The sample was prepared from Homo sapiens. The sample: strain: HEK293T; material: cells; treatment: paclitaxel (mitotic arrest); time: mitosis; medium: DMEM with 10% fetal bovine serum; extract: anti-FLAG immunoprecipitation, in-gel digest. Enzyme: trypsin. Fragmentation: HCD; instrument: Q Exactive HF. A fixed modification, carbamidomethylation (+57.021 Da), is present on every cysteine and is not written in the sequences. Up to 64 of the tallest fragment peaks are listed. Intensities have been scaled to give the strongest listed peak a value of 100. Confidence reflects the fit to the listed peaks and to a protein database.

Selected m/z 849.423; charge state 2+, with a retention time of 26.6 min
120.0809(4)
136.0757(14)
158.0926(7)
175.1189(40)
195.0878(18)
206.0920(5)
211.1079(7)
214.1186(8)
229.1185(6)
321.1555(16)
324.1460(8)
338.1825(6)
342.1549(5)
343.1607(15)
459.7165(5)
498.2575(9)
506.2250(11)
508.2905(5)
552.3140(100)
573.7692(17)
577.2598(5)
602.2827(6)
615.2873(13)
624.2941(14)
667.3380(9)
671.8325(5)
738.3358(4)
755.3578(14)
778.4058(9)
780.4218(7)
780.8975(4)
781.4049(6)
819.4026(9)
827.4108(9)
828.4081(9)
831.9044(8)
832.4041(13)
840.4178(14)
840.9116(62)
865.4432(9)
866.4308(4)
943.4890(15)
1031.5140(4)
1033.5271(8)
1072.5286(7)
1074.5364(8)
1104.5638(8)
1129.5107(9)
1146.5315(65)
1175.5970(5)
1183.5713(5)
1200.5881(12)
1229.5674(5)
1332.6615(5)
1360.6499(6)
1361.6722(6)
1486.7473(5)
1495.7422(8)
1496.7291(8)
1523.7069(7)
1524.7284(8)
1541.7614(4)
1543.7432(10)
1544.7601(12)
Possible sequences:
1. HGFRQEYLDTLYR - 99%
Mods: none | Theoretical neutral mass: 1696.8322 Da | Intensity explained: 70% | Source protein: Eukaryotic translation initiation factor 3 subunit E (EIF3E, P60228) | Position in protein: 121-133 | Measured neutral mass: 1696.831 Da | Order not shown by the fragments: none
Ion assignments: 120.0809 imm. F, 136.0757 imm. Y, 158.0926 y1-NH3, 175.1189 y1, 195.0878 b2, 229.1185 internal LD, 321.1555 y2-NH3, 324.1460 b3-H2O, 338.1825 y2, 342.1549 b3, 459.7165 b7++, 498.2575 b4, 552.3140 y4, 573.7692 b9++, 615.2873 b10-H2O++, 624.2941 b10++, 667.3380 y5, 671.8325 b11-H2O++, 738.3358 b6-NH3, 755.3578 b6, 780.4218 y6, 780.8975 y12++, 781.4049 y12++ M+1, 840.4178 precursor-H2O++, 840.9116 precursor-NH3++, 943.4890 y7, 1031.5140 b8, 1072.5286 y8, 1129.5107 b9-NH3, 1146.5315 b9, 1183.5713 y9-NH3, 1200.5881 y9, 1229.5674 b10-H2O, 1543.7432 y12-NH3